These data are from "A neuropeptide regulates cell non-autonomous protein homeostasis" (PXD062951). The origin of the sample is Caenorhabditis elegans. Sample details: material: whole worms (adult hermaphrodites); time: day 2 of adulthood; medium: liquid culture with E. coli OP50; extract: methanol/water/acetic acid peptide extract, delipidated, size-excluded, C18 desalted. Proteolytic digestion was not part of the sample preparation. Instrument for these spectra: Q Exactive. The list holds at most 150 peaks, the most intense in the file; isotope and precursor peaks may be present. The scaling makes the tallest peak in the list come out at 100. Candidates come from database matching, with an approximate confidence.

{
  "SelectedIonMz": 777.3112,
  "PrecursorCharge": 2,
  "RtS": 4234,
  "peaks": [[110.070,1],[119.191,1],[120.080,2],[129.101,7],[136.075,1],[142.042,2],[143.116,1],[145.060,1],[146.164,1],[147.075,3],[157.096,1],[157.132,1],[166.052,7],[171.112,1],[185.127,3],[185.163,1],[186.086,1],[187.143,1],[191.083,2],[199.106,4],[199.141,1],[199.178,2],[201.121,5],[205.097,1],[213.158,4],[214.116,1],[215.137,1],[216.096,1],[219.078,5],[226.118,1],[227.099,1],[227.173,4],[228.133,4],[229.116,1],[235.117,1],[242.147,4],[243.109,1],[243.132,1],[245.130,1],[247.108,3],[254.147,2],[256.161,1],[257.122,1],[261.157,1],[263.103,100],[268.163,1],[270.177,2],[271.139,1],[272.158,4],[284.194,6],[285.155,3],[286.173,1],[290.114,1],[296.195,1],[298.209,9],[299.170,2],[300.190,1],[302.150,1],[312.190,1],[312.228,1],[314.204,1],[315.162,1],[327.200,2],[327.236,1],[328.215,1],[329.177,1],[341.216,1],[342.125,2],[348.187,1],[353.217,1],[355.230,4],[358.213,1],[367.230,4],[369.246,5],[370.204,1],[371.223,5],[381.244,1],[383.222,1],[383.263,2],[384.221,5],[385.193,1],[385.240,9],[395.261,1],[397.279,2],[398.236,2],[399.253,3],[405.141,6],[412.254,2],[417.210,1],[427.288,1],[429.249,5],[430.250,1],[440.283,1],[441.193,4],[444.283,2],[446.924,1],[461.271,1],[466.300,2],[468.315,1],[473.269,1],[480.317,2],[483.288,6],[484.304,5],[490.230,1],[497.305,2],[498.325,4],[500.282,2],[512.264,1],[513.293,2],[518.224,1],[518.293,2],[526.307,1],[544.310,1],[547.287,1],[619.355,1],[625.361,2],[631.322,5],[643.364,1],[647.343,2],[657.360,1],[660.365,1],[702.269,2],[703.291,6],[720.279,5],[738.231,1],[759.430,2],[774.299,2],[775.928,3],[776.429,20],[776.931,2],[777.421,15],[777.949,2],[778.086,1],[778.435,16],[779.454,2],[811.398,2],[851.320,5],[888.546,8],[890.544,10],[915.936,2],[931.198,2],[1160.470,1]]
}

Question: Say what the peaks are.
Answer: y1 = 166.05; a2 = 191.08; y2-CH4SO = 199.11; b2 = 219.08; y2 = 263.10; b3 = 290.11; int. PED = 342.13; b4 = 405.14; int. PEDV = 441.19; a5 = 490.23; b5 = 518.22; b7-H2O = 702.27; y6 = 703.29; b7 = 720.28; b8 = 851.32

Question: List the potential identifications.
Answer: SMADISDMPEDVPM[Oxidation], firm, 98%

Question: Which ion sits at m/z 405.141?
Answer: m/z 405.141: b4, the first 4 residues (SMAD), charge 1+.

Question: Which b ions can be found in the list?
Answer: b2, b3, b4, b5, b7 and b8.